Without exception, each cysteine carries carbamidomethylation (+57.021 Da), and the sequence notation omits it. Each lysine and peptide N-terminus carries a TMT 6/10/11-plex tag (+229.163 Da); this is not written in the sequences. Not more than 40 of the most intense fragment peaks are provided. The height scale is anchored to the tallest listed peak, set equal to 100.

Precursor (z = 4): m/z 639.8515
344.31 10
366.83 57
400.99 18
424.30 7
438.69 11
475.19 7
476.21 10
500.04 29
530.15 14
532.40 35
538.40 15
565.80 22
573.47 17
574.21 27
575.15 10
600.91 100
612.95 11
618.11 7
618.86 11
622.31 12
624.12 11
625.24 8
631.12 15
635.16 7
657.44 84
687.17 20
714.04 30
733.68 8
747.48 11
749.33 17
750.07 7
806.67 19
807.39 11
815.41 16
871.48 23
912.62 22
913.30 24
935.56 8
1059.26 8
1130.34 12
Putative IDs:
#1 NMVLQEDAILHSEDSLRK (confidence 99%)
PTMs: only the fixed ones | Molecular formula: C104[13C]8H188N28[15N]2O35S | Share of listed intensity explained: 78% | Organism: Mus musculus | Neutral mass: 2555.377 Da | Order not fixed by the main ion series: N1-M2, S12-E13, S15-L16, R17-K18
Assignments: b_1 or b_4(2+) = 344.31; y_4(2+) = 366.83; y_5(2+) = 424.30; y_9(3+) = 438.69; b_2 = 475.19; y_11(3+) = 500.04; y_2 = 532.40; y_12(3+) = 538.40; b_3 = 574.21; b_3 isotope = 575.15; y_8(2+) = 600.91; y_14-18(3+) = 618.11; b_9(2+) = 622.31; y_14(3+) = 624.12; parent-18(4+) = 635.16; y_9(2+) = 657.44; b_4 = 687.17; y_10(2+) = 714.04; b_11(2+) = 747.48; y_11(2+) = 749.33; y_12(2+) = 806.67; b_5 = 815.41; y_13(2+) = 871.48; b_14(2+) = 913.30; y_14(2+) = 935.56; b_7 = 1059.26; b_8 = 1130.34

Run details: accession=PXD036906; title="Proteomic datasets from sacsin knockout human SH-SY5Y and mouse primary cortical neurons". Sample source (organism): Mus musculus. The peptides result from digestion with trypsin. Fragmentation method: CID. Fragments were measured at unit resolution, so match them within 0.5 m/z.